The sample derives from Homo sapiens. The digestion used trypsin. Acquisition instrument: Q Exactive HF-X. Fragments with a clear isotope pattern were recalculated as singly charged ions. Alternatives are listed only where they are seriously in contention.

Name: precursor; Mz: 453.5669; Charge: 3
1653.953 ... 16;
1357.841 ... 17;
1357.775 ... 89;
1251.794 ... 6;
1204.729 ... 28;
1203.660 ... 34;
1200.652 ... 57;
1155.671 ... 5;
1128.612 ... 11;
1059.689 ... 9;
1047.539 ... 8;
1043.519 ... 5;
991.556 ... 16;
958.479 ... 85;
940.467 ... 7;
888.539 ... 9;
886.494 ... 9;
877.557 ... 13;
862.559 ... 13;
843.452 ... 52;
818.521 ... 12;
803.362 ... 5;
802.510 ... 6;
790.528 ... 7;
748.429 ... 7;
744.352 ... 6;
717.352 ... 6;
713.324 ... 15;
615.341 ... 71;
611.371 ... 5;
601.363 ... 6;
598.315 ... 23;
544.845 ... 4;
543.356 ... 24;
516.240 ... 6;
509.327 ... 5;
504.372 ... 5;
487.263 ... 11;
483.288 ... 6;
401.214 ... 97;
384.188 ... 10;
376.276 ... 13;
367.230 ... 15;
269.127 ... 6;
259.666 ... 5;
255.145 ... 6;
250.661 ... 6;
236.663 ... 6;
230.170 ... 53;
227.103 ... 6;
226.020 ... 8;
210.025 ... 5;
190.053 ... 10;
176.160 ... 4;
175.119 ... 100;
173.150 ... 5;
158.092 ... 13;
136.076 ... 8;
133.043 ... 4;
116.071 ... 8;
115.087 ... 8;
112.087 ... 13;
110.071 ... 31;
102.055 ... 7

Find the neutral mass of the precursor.
1357.679 Da = 3 × (m/z − 1.00728).

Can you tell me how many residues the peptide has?
Residues: 9.

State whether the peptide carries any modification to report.
Yes, the peptide carries a TMT 6/10/11-plex tag on the N-terminus.

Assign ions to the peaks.
y_1 (175.119), y_3 (401.214), y_4 (516.240), y_6 (744.352), b_2++ (250.661), b_3 (615.341), b_5 (843.452), b_6 (958.479), y_1-NH3 (158.092), y_3-NH3 (384.188), b_2-NH3 (483.288), b_3-NH3 (598.315), b_6-H2O (940.467), internal-PE (227.103), immonium E (102.055), immonium R-NH3 (112.087), whole tag (230.170)

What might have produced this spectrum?
(tmt)-RNDLDDPER - 0.99

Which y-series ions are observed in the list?
y1, y3, y4 and y6.